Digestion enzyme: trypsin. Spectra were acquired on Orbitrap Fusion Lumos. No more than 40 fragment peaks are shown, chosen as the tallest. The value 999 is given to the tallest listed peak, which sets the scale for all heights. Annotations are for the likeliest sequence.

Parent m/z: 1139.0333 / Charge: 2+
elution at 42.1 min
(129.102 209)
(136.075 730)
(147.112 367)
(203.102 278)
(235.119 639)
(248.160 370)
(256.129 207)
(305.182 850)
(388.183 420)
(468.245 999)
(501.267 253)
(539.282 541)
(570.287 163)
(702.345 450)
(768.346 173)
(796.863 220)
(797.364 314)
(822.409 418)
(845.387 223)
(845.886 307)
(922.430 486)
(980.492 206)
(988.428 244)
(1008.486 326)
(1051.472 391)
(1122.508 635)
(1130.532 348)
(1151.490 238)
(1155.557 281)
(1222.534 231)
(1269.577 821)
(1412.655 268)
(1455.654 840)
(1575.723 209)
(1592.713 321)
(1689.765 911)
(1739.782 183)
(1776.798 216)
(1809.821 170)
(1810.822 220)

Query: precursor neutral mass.
Evaluating 2 × (m/z − 1.00728) gives 2276.052 Da.

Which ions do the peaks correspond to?
147.112 -> y(1) | 248.160 -> y(2) | 305.182 -> y(3) | 468.245 -> y(4) | 539.282 -> y(5) | 702.345 -> y(6) | 922.430 -> y(8) | 1051.472 -> y(9) | 1122.508 -> y(10) | 1269.577 -> y(11) | 1455.654 -> y(12) | 1592.713 -> y(13) | 796.863 -> y(13)^2+ | 1689.765 -> y(14) | 845.387 -> y(14)^2+ | 1776.798 -> y(15) | 203.102 -> b(2) | 388.183 -> b(4) | 501.267 -> b(5) | 822.409 -> b(8) | 1008.486 -> b(9) | 1155.557 -> b(10) | 1412.655 -> b(13) | 1575.723 -> b(14) | 1809.821 -> b(16) | 129.102 -> y(1)-H2O | 256.129 -> b(3)-H2O | 570.287 -> b(6)-H2O | 980.492 -> a(9) | 235.119 -> internal PH | 768.346 -> internal PHWFAE | 136.075 -> Y immonium | 797.364 -> y(13)^2+ iso1 | 845.886 -> y(14)^2+ iso1 | 1810.822 -> b(16) iso1

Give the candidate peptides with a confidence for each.
#1 TTANLSPHWFAEGYYAYGTK | confident, 99%

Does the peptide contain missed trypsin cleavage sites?
No, none.